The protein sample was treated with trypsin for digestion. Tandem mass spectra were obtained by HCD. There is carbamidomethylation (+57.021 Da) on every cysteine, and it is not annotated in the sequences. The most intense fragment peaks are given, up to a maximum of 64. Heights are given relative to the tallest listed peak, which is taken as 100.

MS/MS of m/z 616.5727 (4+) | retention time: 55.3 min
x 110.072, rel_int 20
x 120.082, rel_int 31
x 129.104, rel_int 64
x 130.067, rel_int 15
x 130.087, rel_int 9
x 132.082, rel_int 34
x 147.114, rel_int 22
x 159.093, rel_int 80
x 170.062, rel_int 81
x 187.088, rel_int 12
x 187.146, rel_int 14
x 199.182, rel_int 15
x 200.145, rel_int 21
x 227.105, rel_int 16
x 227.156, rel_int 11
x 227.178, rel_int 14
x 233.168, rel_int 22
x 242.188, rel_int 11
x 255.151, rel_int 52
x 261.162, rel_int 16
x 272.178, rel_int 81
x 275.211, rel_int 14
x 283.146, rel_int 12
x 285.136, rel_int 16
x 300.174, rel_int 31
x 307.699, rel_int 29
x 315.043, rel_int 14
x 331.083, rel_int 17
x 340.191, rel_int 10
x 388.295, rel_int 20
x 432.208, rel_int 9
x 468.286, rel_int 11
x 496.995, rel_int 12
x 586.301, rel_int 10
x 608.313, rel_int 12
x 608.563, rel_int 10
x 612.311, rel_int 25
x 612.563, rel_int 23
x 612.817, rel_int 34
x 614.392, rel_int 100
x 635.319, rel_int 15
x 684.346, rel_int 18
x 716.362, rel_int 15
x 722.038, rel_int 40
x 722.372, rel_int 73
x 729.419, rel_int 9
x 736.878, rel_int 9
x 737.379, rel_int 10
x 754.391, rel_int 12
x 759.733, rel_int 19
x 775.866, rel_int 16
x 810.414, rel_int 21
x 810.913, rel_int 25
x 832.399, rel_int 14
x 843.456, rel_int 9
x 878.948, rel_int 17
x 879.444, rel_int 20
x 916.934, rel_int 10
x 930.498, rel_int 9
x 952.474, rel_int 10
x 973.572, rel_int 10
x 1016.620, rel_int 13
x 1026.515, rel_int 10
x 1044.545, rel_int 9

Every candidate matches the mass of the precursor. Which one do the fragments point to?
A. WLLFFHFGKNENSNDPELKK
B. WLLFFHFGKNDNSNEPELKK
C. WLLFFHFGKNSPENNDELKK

Answer: A (WLLFFHFGKNENSNDPELKK).

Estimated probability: 99%
Identified fragments: 110.072 [Imm-H] | 120.082 [Imm-F] | 129.104 [y(1)-H2O] | 130.087 [y(1)-NH3] | 147.114 [y(1)] | 159.093 [Imm-W] | 199.182 [int. LL-CO] | 227.105 [int. PE] | 227.178 [int. LL] | 233.168 [int. LF-CO] | 242.188 [int. LK] | 261.162 [int. LF] | 272.178 [a(2)] | 275.211 [y(2)] | 285.136 [int. FH] | 300.174 [b(2)] | 307.699 [y(5)^2] | 340.191 [int. PEL] | 388.295 [y(3)] | 432.208 [int. FFH] | 468.286 [int. PELK] | 586.301 [y(15)^3] | 612.311 [precursor-NH3^4] | 612.563 [precursor-NH3^4 iso1] | 612.817 [precursor-NH3^4 iso2] | 614.392 [y(5)] | 635.319 [y(16)^3] | 684.346 [y(17)^3] | 722.038 [y(18)^3] | 722.372 [y(18)^3 iso1] | 729.419 [y(6)] | 736.878 [y(13)^2] | 737.379 [y(13)^2 iso1] | 759.733 [y(19)^3] | 810.414 [y(14)^2] | 810.913 [b(13)^2] | 843.456 [y(7)] | 878.948 [y(15)^2] | 879.444 [y(15)^2 iso1] | 916.934 [b(15)-NH3^2] | 930.498 [y(8)] | 952.474 [y(16)^2] | 1044.545 [y(9)]